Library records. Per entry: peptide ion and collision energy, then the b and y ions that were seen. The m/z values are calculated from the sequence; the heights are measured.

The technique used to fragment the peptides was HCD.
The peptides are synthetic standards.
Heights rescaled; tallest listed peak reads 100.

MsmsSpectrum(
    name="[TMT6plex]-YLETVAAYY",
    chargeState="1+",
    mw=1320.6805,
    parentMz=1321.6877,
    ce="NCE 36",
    peak_mz=[393.2336, 506.3176, 635.3602, 736.4079, 835.4763, 906.5134, 977.5505],
    intensity=[67, 44, 100, 99, 49, 49, 15],
    annotation=["b1+", "b2+", "b3+", "b4+", "b5+", "b6+", "b7+"]
)

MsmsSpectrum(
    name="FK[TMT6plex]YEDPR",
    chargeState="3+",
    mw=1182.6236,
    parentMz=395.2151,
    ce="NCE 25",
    peak_mz=[175.1190, 253.1704, 272.1717, 340.1559, 387.1987, 456.7369, 505.3336, 516.2413, 518.7849, 668.3969, 679.3046],
    intensity=[7, 2, 100, 4, 5, 2, 43, 8, 5, 4, 15],
    annotation=["y1+", "b2++", "y2+", "y5++", "y3+", "b5++", "b2+", "y4+", "y6++", "b3+", "y5+"]
)

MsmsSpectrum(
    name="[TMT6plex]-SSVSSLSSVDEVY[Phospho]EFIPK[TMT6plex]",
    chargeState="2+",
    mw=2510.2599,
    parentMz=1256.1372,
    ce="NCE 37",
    peak_mz=[317.2022, 376.2757, 404.2343, 473.3285, 503.3027, 586.4125, 590.3347, 677.3668, 733.4810, 790.4508, 862.5236, 877.4828, 964.5148, 1063.5833, 1105.5532, 1178.6102, 1307.6528, 1406.7212],
    intensity=[7, 16, 9, 100, 9, 8, 9, 11, 2, 11, 2, 7, 6, 3, 2, 10, 6, 4],
    annotation=["b1+", "y1+", "b2+", "y2+", "b3+", "y3+", "b4+", "b5+", "y4+", "b6+", "y5+", "b7+", "b8+", "b9+", "y6+", "b10+", "b11+", "b12+"]
)

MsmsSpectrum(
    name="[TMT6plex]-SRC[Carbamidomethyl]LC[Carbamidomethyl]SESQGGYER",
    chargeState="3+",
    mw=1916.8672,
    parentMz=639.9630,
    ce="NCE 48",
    peak_mz=[175.1190, 237.1553, 304.1616, 317.1706, 317.2022, 373.7127, 453.7280, 467.2249, 473.3033, 497.2440, 524.2463, 561.7653, 581.2678, 605.2813, 633.3340, 669.3106, 697.8214, 709.3264, 726.3321, 746.4181, 796.3584, 925.4010, 993.4807, 1012.4330, 1122.5233, 1172.4636, 1209.5554, 1285.5477],
    intensity=[100, 24, 13, 10, 8, 5, 11, 5, 16, 10, 10, 29, 38, 16, 2, 12, 10, 9, 5, 2, 22, 6, 1, 9, 3, 7, 2, 2],
    annotation=["y1+", "b2++", "y2+", "b3++", "b1+", "b4++", "b5++", "y3+", "b2+", "b6++", "y4+", "b7++", "y5+", "b8++", "b3+", "b9++", "b10++", "y6+", "b11++", "b4+", "y7+", "y8+", "b6+", "y9+", "b7+", "y10+", "b8+", "y11+"]
)

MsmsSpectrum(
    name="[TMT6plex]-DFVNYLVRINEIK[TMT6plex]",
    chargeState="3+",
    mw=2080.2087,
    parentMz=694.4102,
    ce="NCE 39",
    peak_mz=[345.1971, 376.2757, 489.3598, 492.2656, 501.3189, 550.8531, 591.3340, 607.3951, 618.4024, 618.8505, 675.3926, 688.9268, 705.3769, 732.4453, 745.9482, 795.4825, 796.9354, 845.5294, 853.4774, 868.4402, 869.0167, 981.5243, 1080.5928, 1100.6989],
    intensity=[97, 100, 69, 42, 12, 9, 35, 9, 26, 40, 10, 16, 90, 64, 29, 20, 41, 37, 14, 53, 65, 29, 11, 2],
    annotation=["b1+", "y1+", "y2+", "b2+", "y6++", "y7++", "b3+", "y8++", "y3+", "b8++", "b9++", "y9++", "b4+", "y4+", "y10++", "y11++", "b11++", "y5+", "b12++", "b5+", "y12++", "b6+", "b7+", "y7+"]
)

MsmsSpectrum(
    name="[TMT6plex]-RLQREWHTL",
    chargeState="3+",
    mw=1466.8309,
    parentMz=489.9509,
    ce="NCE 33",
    peak_mz=[132.1019, 233.1496, 392.2612, 456.7825, 549.8221, 618.3516],
    intensity=[17, 83, 33, 67, 33, 100],
    annotation=["y1+", "y2+", "b4++", "b5++", "b6++", "b7++"]
)

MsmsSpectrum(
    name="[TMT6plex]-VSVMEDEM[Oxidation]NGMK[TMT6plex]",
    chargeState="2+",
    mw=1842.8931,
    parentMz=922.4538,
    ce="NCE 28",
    peak_mz=[329.2386, 376.2757, 416.2707, 515.3391, 564.3377, 646.3796, 775.4221, 890.4491, 954.4586, 1515.6691],
    intensity=[4, 3, 1, 2, 1, 1, 2, 100, 2, 1],
    annotation=["b1+", "y1+", "b2+", "b3+", "y3+", "b4+", "b5+", "b6+", "y6+", "y11+"]
)

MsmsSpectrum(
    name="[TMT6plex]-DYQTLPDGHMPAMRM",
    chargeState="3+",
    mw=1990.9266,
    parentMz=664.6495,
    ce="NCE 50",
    peak_mz=[306.1594, 345.1971, 437.1999, 508.2605, 605.2898, 636.3190, 736.3303, 737.3668, 850.4508, 930.4106],
    intensity=[7, 100, 3, 47, 23, 43, 4, 13, 2, 2],
    annotation=["y2+", "b1+", "y3+", "b2+", "y5+", "b3+", "y6+", "b4+", "b5+", "y8+"]
)

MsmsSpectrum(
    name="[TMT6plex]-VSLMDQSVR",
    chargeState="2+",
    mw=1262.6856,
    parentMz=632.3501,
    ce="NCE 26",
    peak_mz=[175.1190, 274.1874, 329.2386, 361.2194, 416.2707, 489.2780, 529.3547, 604.3049, 660.3952, 735.3454, 775.4221, 848.4294, 903.4807, 935.4615, 990.5128, 1089.5812],
    intensity=[25, 3, 20, 1, 6, 100, 8, 4, 11, 6, 97, 5, 9, 35, 13, 13],
    annotation=["y1+", "y2+", "b1+", "y3+", "b2+", "y4+", "b3+", "y5+", "b4+", "y6+", "b5+", "y7+", "b6+", "y8+", "b7+", "b8+"]
)

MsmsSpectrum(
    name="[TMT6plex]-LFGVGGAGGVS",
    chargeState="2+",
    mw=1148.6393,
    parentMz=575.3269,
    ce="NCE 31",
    peak_mz=[106.0499, 205.1183, 319.1612, 343.2543, 490.3227, 504.2412, 547.3442, 646.4125, 703.4340, 760.4555, 831.4926, 888.5141, 945.5355],
    intensity=[2, 9, 2, 3, 3, 1, 8, 20, 9, 35, 17, 15, 100],
    annotation=["y1+", "y2+", "y4+", "b1+", "b2+", "y7+", "b3+", "b4+", "b5+", "b6+", "b7+", "b8+", "b9+"]
)